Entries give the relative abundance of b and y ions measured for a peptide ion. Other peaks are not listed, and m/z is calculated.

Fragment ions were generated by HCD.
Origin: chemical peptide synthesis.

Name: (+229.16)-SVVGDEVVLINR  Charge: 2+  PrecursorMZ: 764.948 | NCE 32
175.119 , 0.450 y_1+
289.162 , 0.050 y_2+
317.202 , 0.290 b_1+
402.246 , 0.050 y_3+
416.271 , 0.360 b_2+
515.330 , 0.310 y_4+
572.361 , 0.040 b_4+
614.398 , 0.050 y_5+
687.387 , 0.480 b_5+
713.467 , 0.170 y_6+
816.430 , 0.400 b_6+
842.509 , 0.620 y_7+
915.498 , 0.470 b_7+
957.536 , 0.110 y_8+
1014.558 , 1.000 y_9+
1113.626 , 0.550 y_10+
1127.651 , 0.310 b_9+
1212.695 , 0.310 y_11+
1240.735 , 0.110 b_10+

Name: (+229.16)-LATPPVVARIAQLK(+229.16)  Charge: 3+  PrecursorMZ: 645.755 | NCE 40
343.254 , 0.670 b_1+
376.276 , 0.410 y_1+
414.291 , 0.570 b_2+
479.324 , 0.030 y_6++
489.360 , 0.250 y_2+
514.843 , 0.030 y_7++
515.339 , 0.830 b_3+
564.377 , 0.030 y_8++
567.863 , 0.110 b_9++
612.392 , 0.010 b_4+
613.911 , 0.020 y_9++
617.418 , 0.190 y_3+
624.406 , 0.020 b_10++
659.924 , 0.020 b_11++
662.437 , 0.140 y_10++
688.456 , 0.400 y_4+
709.445 , 0.010 b_5+
710.964 , 1.000 y_11++
723.953 , 0.060 b_12++
761.488 , 0.210 y_12++
797.006 , 0.320 y_13++
801.540 , 0.220 y_5+
808.513 , 0.360 b_6+
907.581 , 0.080 b_7+
957.641 , 0.020 y_6+
978.619 , 0.030 b_8+
1028.678 , 0.040 y_7+
1127.746 , 0.040 y_8+
1134.720 , 0.020 b_9+
1226.815 , 0.020 y_9+
1323.867 , 0.150 y_10+
1420.920 , 0.250 y_11+
1521.968 , 0.020 y_12+
1593.005 , 0.020 y_13+

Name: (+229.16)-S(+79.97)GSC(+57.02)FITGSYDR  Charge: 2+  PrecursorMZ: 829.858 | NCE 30
175.119 , 1.000 y_1+
290.146 , 0.060 y_2+
397.169 , 0.220 b_1+
453.209 , 0.050 y_3+
454.190 , 0.050 b_2+
597.263 , 0.210 y_5+
698.310 , 0.300 y_6+
811.394 , 0.190 y_7+
848.321 , 0.130 b_5+
958.463 , 0.160 y_8+
961.405 , 0.120 b_6+
1118.494 , 0.100 y_9+
1205.526 , 0.070 y_10+
1262.547 , 0.290 y_11+

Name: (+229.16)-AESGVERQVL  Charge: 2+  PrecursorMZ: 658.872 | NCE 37
231.170 , 0.091 y_2+
301.207 , 0.364 b_1+
430.250 , 0.455 b_2+
479.761 , 1.000 b_7++
515.330 , 0.364 y_4+
517.282 , 0.091 b_3+
543.791 , 0.455 b_8++
574.303 , 0.364 b_4+
593.325 , 0.455 b_9++
673.372 , 0.909 b_5+
800.462 , 0.091 y_7+
802.414 , 0.545 b_6+
887.495 , 0.455 y_8+
1016.537 , 0.273 y_9+